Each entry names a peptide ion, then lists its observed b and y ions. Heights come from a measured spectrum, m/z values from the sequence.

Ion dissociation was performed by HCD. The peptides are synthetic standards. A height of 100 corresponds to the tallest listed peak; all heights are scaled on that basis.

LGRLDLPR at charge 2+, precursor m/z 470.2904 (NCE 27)
[171.1128:3] <b2>
[175.1190:16] <y1>
[272.1717:11] <y2>
[327.2139:8] <b3>
[383.2345:1] <b7^2+>
[385.2558:95] <y3>
[413.7483:3] <y7^2+>
[500.2827:8] <y4>
[555.3250:100] <b5>
[613.3668:13] <y5>
[668.4090:21] <b6>
[765.4617:5] <b7>

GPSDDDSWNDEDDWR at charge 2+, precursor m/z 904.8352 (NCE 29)
[155.0815:27] <b2>
[175.1190:28] <y1>
[242.1135:14] <b3>
[357.1405:18] <b4>
[361.1983:100] <y2>
[472.1674:20] <b5>
[476.2252:18] <y3>
[587.1943:19] <b6>
[591.2521:15] <y4>
[835.3217:36] <y6>
[860.3057:8] <b8>
[876.3244:10] <y14^2+>
[949.3646:65] <y7>
[1135.4440:38] <y8>
[1222.4760:53] <y9>
[1337.5029:24] <y10>
[1448.4720:14] <b13>
[1452.5298:15] <y11>
[1567.5568:11] <y12>
[1654.5889:24] <y13>

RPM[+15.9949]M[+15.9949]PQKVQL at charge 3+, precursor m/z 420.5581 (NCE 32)
[132.1019:46] <y1>
[201.1019:83] <b3^2+>
[254.1611:80] <b2>
[274.6196:23] <b4^2+>
[401.1966:100] <b3>
[487.3239:9] <y4>
[500.7570:20] <b8^2+>
[548.2319:41] <b4>
[615.3824:6] <y5>
[712.4352:11] <y6>
[773.3433:35] <b6>

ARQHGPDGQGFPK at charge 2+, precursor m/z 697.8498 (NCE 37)
[147.1128:19] <y1>
[228.1455:3] <b2>
[244.1656:100] <y2>
[356.2041:3] <b3>
[381.6857:9] <b7^2+>
[391.2340:8] <y3>
[448.2554:7] <y4>
[474.2257:14] <b9^2+>
[493.2630:17] <b4>
[502.7365:41] <b10^2+>
[550.2845:10] <b5>
[576.2707:7] <b11^2+>
[633.3355:9] <y6>
[762.3641:47] <b7>
[819.3856:7] <b8>
[902.4366:4] <y9>
[947.4442:3] <b9>
[1004.4656:22] <b10>
[1151.5341:33] <b11>

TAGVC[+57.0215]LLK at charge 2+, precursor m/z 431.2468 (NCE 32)
[147.1128:17] <y1>
[173.0921:40] <b2>
[230.1135:10] <b3>
[260.1969:15] <y2>
[316.6936:2] <y5^2+>
[373.2809:8] <y3>
[380.7229:2] <y7^2+>
[533.3116:27] <y4>
[632.3800:8] <y5>
[689.4014:100] <y6>
[760.4386:30] <y7>

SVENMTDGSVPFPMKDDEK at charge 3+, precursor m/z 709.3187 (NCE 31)
[147.1128:12] <y1>
[187.1077:50] <b2>
[276.1554:21] <y2>
[316.1503:12] <b3>
[391.1823:3] <y3>
[430.1932:9] <b4>
[431.7024:10] <y7^2+>
[506.2093:7] <y4>
[553.7630:19] <y9^2+>
[561.2337:10] <b5>
[603.2972:2] <y10^2+>
[634.3043:8] <y5>
[675.3239:17] <y12^2+>
[732.8374:15] <y13^2+>
[765.3447:3] <y6>
[783.3613:26] <y14^2+>
[848.8815:13] <y15^2+>
[862.3975:62] <y7>
[905.9030:15] <y16^2+>
[970.4243:25] <y17^2+>
[1009.4659:8] <y8>
[1106.5187:100] <y9>
[1205.5870:6] <y10>
[1349.6406:3] <y12>

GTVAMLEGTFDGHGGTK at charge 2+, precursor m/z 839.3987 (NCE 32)
[147.1128:7] <y1>
[159.0764:7] <b2>
[248.1605:2] <y2>
[258.1448:31] <b3>
[305.1819:7] <y3>
[329.1819:64] <b4>
[362.2034:23] <y4>
[460.2170:18] <y9^2+>
[460.2224:18] <b5>
[499.2623:22] <y5>
[556.2838:58] <y6>
[573.3065:7] <b6>
[609.7911:8] <y12^2+>
[671.3107:18] <y7>
[675.3113:4] <y13^2+>
[702.3491:4] <b7>
[710.8299:4] <y14^2+>
[760.3641:3] <y15^2+>
[818.3792:23] <y8>
[919.4268:19] <y9>
[976.4483:100] <y10>
[1105.4908:77] <y11>
[1218.5750:65] <y12>
[1316.5940:3] <b13>
[1349.6155:31] <y13>
[1420.6526:16] <y14>

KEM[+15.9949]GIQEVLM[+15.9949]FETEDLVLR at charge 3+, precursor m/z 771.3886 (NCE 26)
[175.1190:14] <y1>
[288.2030:23] <y2>
[352.1758:2] <b6^2+>
[387.2714:16] <y3>
[405.1802:2] <b3>
[416.6971:18] <b7^2+>
[423.2400:2] <y7^2+>
[466.2313:24] <b8^2+>
[487.7613:2] <y8^2+>
[500.3555:13] <y4>
[522.7733:18] <b9^2+>
[561.2955:9] <y9^2+>
[575.2858:19] <b5>
[596.2910:40] <b10^2+>
[615.3824:26] <y5>
[634.8132:22] <y10^2+>
[669.8253:13] <b11^2+>
[691.3552:16] <y11^2+>
[703.3444:14] <b6>
[734.3466:8] <b12^2+>
[740.8895:2] <y12^2+>
[744.4250:31] <y6>
[784.8704:7] <b13^2+>
[832.3869:41] <b7>
[845.4727:100] <y7>
[849.3917:2] <b14^2+>
[869.4400:2] <y14^2+>
[906.9052:6] <b15^2+>
[925.9821:4] <y15^2+>
[931.4553:70] <b8>
[963.4472:3] <b16^2+>
[974.5153:65] <y8>
[1012.9814:2] <b17^2+>
[1044.5394:46] <b9>
[1121.5837:83] <y9>
[1191.5748:22] <b10>
[1268.6191:34] <y10>
[1338.6432:4] <b11>
[1381.7031:12] <y11>
[1467.6858:2] <b12>

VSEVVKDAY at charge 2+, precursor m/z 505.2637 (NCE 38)
[182.0812:34] <y1>
[187.1077:37] <b2>
[253.1183:5] <y2>
[316.1503:88] <b3>
[368.1452:4] <y3>
[415.2187:20] <b4>
[496.2402:100] <y4>
[595.3086:49] <y5>
[694.3770:23] <y6>
[757.4091:4] <b7>
[823.4196:7] <y7>
[828.4462:2] <b8>
[910.4517:13] <y8>

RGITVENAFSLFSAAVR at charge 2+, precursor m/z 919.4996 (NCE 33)
[175.1190:100] <y1>
[274.1874:5] <y2>
[327.2139:4] <b3>
[345.2245:5] <y3>
[416.2616:5] <y4>
[421.2299:5] <b8^2+>
[428.2616:5] <b4>
[494.7642:5] <b9^2+>
[503.2936:10] <y5>
[538.2802:20] <b10^2+>
[650.3621:5] <y6>
[656.3726:36] <b6>
[668.3564:4] <b12^2+>
[711.8724:4] <b13^2+>
[763.4461:6] <y7>
[770.4155:14] <b7>
[841.4490:19] <y16^2+>
[841.4526:19] <b8>
[850.4781:12] <y8>
[988.5211:22] <b9>
[997.5466:12] <y9>
[1068.5836:19] <y10>
[1075.5531:21] <b10>
[1182.6266:31] <y11>
[1188.6372:23] <b11>
[1311.6692:13] <y12>
[1335.7056:10] <b12>
[1422.7375:4] <b13>
[1511.7853:4] <y14>
[1564.8118:10] <b15>
[1663.8802:6] <b16>
[1681.8907:6] <y16>